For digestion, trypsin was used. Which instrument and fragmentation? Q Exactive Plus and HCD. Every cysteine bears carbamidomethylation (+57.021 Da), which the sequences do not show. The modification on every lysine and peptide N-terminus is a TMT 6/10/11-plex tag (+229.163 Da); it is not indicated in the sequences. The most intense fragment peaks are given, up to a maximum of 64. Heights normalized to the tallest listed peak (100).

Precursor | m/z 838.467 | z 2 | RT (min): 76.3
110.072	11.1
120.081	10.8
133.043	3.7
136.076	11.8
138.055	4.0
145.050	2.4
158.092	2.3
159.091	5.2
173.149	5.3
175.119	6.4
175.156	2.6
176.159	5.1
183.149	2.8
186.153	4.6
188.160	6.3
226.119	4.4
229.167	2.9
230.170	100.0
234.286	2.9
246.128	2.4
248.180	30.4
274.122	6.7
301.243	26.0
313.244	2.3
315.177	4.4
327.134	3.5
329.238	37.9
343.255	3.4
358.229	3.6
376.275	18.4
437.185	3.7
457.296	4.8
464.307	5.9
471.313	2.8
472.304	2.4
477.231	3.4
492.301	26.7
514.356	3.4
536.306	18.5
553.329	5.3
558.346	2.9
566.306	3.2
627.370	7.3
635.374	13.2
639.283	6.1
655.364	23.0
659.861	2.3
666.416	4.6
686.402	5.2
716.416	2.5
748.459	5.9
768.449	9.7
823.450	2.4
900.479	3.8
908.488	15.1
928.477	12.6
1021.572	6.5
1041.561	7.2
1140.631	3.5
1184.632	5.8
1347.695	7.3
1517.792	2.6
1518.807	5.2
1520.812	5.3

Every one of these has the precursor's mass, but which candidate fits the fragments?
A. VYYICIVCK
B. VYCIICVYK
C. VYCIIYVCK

A - VYYICIVCK. Number of matched b and y ions: 15 for A, 5 for B and 9 for C.

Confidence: very high
Peaks accounted for: 133.043 immonium C(cam) | 136.076 immonium Y | 230.170 tag ion | 246.128 int. IC-28 | 274.122 int. IC | 301.243 a1 | 327.134 int. YY | 329.238 b1 | 376.275 y1 | 437.185 int. YIC | 464.307 a2 | 492.301 b2 | 536.306 y2 | 627.370 a3 | 635.374 y3 | 655.364 b3 | 748.459 y4 | 768.449 b4 | 900.479 a5 | 908.488 y5 | 928.477 b5 | 1021.572 y6 | 1041.561 b6 | 1140.631 b7 | 1184.632 y7 | 1347.695 y8